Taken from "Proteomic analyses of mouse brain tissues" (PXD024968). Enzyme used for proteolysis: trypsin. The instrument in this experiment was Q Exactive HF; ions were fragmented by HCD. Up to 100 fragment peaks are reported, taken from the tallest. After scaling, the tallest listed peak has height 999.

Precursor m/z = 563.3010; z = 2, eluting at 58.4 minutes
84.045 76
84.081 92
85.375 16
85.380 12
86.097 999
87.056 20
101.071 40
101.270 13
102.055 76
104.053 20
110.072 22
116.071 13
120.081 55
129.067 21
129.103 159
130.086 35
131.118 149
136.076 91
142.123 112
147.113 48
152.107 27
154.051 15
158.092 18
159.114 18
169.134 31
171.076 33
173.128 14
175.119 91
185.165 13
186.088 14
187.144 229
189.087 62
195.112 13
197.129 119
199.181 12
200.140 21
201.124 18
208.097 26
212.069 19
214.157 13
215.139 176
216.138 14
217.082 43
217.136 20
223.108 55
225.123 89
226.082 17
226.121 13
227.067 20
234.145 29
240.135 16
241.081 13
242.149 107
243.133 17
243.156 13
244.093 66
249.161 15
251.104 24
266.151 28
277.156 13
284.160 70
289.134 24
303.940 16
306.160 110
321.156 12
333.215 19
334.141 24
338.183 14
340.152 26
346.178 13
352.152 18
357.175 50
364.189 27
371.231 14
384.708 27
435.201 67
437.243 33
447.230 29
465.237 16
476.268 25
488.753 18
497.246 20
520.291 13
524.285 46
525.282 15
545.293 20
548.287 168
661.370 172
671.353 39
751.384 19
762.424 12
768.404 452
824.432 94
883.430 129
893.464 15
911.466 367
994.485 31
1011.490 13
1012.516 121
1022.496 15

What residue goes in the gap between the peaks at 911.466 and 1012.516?
Measured gap 101.050 versus residue mass 101.048: a match to threonine (T).

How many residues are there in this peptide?
Residue count: 9.

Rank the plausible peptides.
ITSYLLEMR, 0.99

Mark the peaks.
ion	m/z
immonium E-H2O	84.045
immonium L/I	86.097
immonium E	102.055
immonium M	104.053
immonium Y	136.076
y1-NH3	158.092
TS-H2O internal	171.076
y1	175.119
a2	187.144
TS internal	189.087
b2-H2O	197.129
b2	215.139
SY-CO internal	223.108
LE-H2O internal	225.123
LE internal	243.133
YL-CO internal	249.161
SY internal	251.104
YL internal	277.156
b3-H2O	284.160
y2-NH3	289.134
y2	306.160
TSY-H2O internal	334.141
SYL-H2O internal	346.178
TSY internal	352.152
SYL internal	364.189
y3	435.201
b4	465.237
y4	548.287
y5	661.370
y6	824.432
y7-H2O	893.464
y7	911.466
y8	1012.516
Probably mixed in: LQDPFSVYR (2+), giving b2 242.149, y2 338.183, b3 357.175, y4 524.285, y5 671.353, y6 768.404, y7 883.430, y8 1011.490